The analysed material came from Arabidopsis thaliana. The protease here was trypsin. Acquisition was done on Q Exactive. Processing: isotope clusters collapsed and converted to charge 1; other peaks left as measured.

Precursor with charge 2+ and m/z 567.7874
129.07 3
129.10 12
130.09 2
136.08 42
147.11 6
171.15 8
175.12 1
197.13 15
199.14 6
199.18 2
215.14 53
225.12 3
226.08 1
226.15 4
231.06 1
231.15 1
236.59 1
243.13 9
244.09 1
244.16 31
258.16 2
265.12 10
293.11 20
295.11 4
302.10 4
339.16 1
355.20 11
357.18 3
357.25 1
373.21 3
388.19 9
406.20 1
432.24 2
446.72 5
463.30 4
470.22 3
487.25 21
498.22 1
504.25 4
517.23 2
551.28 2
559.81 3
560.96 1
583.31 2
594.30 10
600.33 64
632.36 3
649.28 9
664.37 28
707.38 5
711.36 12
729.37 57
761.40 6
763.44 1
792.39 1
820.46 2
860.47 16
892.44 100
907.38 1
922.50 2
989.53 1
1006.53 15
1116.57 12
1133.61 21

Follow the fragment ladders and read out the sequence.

Precursor m/z = 567.7874, charge = 2+, neutral mass = 1133.560 Da.

y series (read from the C-terminus; start 19.018, water plus a proton):
y1 147.11: +128.09 = K
y2 244.16: +97.05 = P
y3 373.21: +129.05 = E
y4 487.25: +114.04 = N
y5 600.33: +113.08 = L/I
y6 729.37: +129.04 = E
y7 892.44: +163.07 = Y
From the final y ion to the whole peptide (MH+): 242.13 = a mass that would fit E + L/I, or K + N

b ions, from the N-terminus, starting at a proton (1.007):
b2 243.13: +242.12 = a mass that would fit E + L/I, or K + N
b3 406.20: +163.07 = Y

What the steps support is {242.12}YELNEPK; they leave the rest open. L = Leu or Ile.

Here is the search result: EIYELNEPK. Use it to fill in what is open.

242.12 = EI (calculated 242.127)
Calculated mass 1133.560 Da; observed 1133.560 Da.

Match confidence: 99%
Peaks accounted for:
892.44	y7
600.33	y5
729.37	y6
215.14	a2
136.08	imm. Y
244.16	y2
487.25	y4
293.11	YE internal
129.10	y1-H2O
711.36	y6-H2O
355.20	y3-H2O
265.12	YE-CO internal
243.13	b2
388.19	b3-H2O
147.11	y1
446.72	y7^2
226.15	y2-H2O
470.22	y4-NH3
225.12	b2-H2O
357.18	ELN internal
373.21	y3
130.09	y1-NH3
517.23	b4-H2O
583.31	y5-NH3
339.16	ELN-H2O internal
244.09	NE internal
226.08	NE-H2O internal
406.20	b3